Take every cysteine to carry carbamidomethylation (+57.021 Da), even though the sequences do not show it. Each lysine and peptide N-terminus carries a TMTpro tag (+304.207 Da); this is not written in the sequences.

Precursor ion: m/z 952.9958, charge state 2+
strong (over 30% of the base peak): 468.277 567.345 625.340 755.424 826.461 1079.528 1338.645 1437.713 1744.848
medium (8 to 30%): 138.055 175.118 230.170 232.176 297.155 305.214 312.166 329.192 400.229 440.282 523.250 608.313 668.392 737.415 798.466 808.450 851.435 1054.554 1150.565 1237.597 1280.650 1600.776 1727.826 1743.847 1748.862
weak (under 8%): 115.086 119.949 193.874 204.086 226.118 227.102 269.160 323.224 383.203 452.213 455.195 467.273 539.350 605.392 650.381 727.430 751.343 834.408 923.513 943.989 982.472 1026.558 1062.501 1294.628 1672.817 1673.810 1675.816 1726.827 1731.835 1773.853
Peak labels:
175.118	y1 +R
329.192	y3 +PG
400.229	y4 +A
625.340	y6 +PQ
851.435	y8 +PE
982.472	y9 +M
1079.528	y10 +P
1150.565	y11 +A
1237.597	y12 +S
1338.645	y13 +T
1437.713	y14 +V
468.277	b1 +Y
567.345	b2 +V
668.392	b3 +T
755.424	b4 +S
826.461	b5 +A
923.513	b6 +P
1054.554	b7 +M
1280.650	b9 +PE
312.166	y3-17
383.203	y4-17
608.313	y6-17
834.408	y8-17
1062.501	y10-17
650.381	b3-18
737.415	b4-18
808.450	b5-18
440.282	a1
539.350	a2
727.430	a4
798.466	a5
1026.558	a7
943.989	prec-18^2
226.118	PQ internal
227.102	PE internal
297.155	PQA internal
452.213	PEPQ internal
455.195	PMPE internal
523.250	PEPQA internal
305.214	whole tag
Leading candidate: YVTSAPMPEPQAPGR [99%]
Elemental formula: C78[13C]7H134N20[15N]2O25S
Calculated mass: 1903.9787 Da
Mass error: -0.9 ppm
Matched intensity: 75%
Bonds covered: 11 of 14
Order not shown by the fragments: P8-E9, P10-Q11, P13-G14

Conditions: Sample species: Homo sapiens. The peptides come from proteins digested with trypsin. Tandem mass spectra were obtained on Orbitrap Exploris 480 by means of HCD fragmentation.